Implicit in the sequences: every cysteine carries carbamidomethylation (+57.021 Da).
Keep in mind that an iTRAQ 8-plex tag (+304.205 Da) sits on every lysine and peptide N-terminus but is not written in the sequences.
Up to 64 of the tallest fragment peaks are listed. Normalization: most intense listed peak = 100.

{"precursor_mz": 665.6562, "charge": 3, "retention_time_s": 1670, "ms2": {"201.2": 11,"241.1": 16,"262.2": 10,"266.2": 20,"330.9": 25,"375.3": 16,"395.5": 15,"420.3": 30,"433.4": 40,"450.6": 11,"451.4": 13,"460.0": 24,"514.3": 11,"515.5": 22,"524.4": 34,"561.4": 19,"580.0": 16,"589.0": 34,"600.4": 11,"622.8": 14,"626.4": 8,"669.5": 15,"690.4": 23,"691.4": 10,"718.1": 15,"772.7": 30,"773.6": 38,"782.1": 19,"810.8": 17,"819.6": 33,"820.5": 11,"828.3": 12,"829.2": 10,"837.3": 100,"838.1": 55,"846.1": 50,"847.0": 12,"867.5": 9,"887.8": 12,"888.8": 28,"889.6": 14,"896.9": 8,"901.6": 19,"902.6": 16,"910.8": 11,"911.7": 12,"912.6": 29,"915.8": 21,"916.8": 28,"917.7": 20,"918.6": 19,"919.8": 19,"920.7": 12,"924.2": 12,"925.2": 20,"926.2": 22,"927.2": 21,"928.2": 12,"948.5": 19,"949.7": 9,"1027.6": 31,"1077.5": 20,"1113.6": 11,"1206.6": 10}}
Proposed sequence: QQEEEEEEERLSR
Reliability: confident, 99%
Other possibilities: none found
Modified residues: only the fixed ones
Elemental formula: C73[13C]7H131N24[15N]O34
Explained intensity: 34%
Bonds covered: 11 of 12
Measured neutral mass: 1993.947 Da
Order taken from the database: S12-R13
Marked peaks: 433.4 is b1, 524.4 is y8++, 589.0 is y9++, 819.6 is b4, 330.9 is y5++, 460.0 is y7++, 690.4 is b3, 1077.5 is b6, 266.2 is y4++, 561.4 is b2, 782.1 is y12++, 948.5 is b5, 810.8 is b10++, 375.3 is y3, 395.5 is y6++, 718.1 is y11++, 514.3 is y4-NH3, 820.5 is b4 isotope, 691.4 is b3 isotope, 262.2 is y2, 1206.6 is b7, 949.7 is b5 isotope, 867.5 is b11++

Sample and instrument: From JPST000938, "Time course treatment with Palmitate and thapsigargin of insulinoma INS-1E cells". Source species: Rattus rattus. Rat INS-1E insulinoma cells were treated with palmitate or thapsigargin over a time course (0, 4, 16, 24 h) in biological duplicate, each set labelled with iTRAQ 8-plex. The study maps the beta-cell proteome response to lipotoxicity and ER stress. Sample details: material: INS-1E insulinoma cells; strain: INS-1E. Protein digestion was performed with trypsin. Spectra were recorded on LTQ Orbitrap Velos using CID fragmentation. Fragment masses are of low resolution, good to about 0.5 m/z.